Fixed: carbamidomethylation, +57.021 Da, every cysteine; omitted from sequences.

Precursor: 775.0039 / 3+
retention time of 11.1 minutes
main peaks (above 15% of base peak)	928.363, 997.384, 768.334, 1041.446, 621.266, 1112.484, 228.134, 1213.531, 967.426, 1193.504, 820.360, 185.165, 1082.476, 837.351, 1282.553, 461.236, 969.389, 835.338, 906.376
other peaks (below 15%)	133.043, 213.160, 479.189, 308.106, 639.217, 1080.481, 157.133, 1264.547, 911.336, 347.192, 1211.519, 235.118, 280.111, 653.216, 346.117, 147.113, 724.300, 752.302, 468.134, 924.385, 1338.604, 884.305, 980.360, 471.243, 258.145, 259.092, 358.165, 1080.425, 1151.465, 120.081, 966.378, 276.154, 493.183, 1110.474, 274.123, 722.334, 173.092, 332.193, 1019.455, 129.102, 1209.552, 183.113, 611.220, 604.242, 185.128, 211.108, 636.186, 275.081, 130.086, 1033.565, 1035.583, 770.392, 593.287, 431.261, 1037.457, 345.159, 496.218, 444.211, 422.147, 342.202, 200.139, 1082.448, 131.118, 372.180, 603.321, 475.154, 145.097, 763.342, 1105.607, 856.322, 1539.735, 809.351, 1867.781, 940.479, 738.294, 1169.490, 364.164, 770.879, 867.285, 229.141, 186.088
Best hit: INMPHEDCITALCFCNAEK (secure, 99%)
Intensity explained: 69% | Residues the ladder does not order: I1-N2, M3-P4
Annotation: 120.081 is immonium F; 129.102 is y1-18; 130.086 is y1-17; 133.043 is immonium C(cam); 145.097 is int. TA-28; 147.113 is y1; 157.133 is int. AL-28; 173.092 is int. TA; 185.128 is int. AL; 186.088 is int. NA; 200.139 is a2; 211.108 is b2-17; 228.134 is b2; 235.118 is int. PH; 258.145 is y2-18; 274.123 is int. CI; 275.081 is int. CN; 276.154 is y2; 280.111 is int. CF-28; 308.106 is int. CF; 345.159 is int. ALC; 346.117 is int. CNA; 347.192 is y3; 364.164 is int. PHE; 422.147 is int. FCN; 444.211 is y4-17; 461.236 is y4; 468.134 is int. CFC; 479.189 is int. PHED; 493.183 is int. FCNA; 593.287 is b5; 604.242 is y5-17; 621.266 is y5; 639.217 is int. PHEDC; 722.334 is b6; 752.302 is int. PHEDCI; 768.334 is y6; 837.351 is b7; 911.336 is y7-17; 928.363 is y7; 969.389 is a8; 980.360 is b8-17; 997.384 is b8; 1041.446 is y8; 1082.476 is a9; 1110.474 is b9; 1112.484 is y9; 1193.504 is b10-18; 1211.519 is b10; 1213.531 is y10; 1264.547 is b11-18; 1282.553 is b11; 1867.781 is y15
Probable second peptide in the scan: IVEELFGCGDVNAK, 2+, precursor 775.88. Ions: 213.160 is b2; 332.193 is y3; 342.202 is b3; 431.261 is y4; 471.243 is b4; 763.342 is y7; 820.360 is y8; 967.426 is y9; 1209.552 is y11; 1338.604 is y12

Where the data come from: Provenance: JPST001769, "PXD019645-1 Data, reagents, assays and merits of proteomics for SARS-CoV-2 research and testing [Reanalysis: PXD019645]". Digestion protease: trypsin. The data come from Orbitrap Fusion Lumos.